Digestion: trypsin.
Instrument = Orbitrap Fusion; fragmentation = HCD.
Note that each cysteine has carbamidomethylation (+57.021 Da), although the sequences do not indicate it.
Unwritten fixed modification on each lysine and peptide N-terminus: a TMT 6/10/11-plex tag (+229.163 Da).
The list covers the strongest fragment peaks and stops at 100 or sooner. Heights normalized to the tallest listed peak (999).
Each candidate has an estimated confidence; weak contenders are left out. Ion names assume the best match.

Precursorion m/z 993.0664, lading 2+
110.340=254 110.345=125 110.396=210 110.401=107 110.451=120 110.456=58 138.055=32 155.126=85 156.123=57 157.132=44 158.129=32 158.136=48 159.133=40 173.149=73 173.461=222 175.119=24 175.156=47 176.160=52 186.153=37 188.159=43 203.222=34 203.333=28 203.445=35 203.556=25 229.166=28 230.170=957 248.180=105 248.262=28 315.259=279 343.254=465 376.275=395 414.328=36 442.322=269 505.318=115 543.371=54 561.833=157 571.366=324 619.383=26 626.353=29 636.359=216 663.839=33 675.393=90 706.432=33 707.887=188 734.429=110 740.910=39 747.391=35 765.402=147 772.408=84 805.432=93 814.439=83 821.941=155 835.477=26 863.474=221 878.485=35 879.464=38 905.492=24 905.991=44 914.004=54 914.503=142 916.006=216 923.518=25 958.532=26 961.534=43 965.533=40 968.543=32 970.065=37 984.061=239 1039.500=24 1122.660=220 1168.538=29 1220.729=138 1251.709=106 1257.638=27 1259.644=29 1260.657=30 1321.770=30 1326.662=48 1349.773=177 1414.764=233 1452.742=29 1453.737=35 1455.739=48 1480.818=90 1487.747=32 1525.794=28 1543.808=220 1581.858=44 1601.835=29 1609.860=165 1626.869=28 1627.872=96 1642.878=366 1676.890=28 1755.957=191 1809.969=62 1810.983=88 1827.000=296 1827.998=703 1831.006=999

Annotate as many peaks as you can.
376.28 -> y1 +K, 505.32 -> y2 +E, 636.36 -> y3 +M, 765.40 -> y4 +E, 1122.66 -> y5 +K, 561.83 -> y5++, 1251.71 -> y6 +E, 626.35 -> y6++, 1414.76 -> y7 +Y, 707.89 -> y7++, 1543.81 -> y8 +E, 772.41 -> y8++, 1642.88 -> y9 +V, 821.94 -> y9++, 343.25 -> b1 +I, 442.32 -> b2 +V, 571.37 -> b3 +E, 734.43 -> b4 +Y, 863.47 -> b5 +E, 1220.73 -> b6 +K, 1349.77 -> b7 +E, 675.39 -> b7++, 1480.82 -> b8 +M, 740.91 -> b8++, 1609.86 -> b9 +E, 805.43 -> b9++, 747.39 -> y4-H2O, 1525.79 -> y8-H2O, 315.26 -> a1, 414.33 -> a2, 543.37 -> a3, 706.43 -> a4, 835.48 -> a5, 1321.77 -> a7, 1581.86 -> a9, 984.06 -> precursor-H2O++, 230.17 -> whole tag

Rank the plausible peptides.
1) IVEYEKEMEK	very strong

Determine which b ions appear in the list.
b1, b2, b3, b4, b5, b6, b7, b8 and b9.

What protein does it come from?
ATP synthase peripheral stalk subunit d, mitochondrial (ATP5PD, O75947), residues 112 to 121.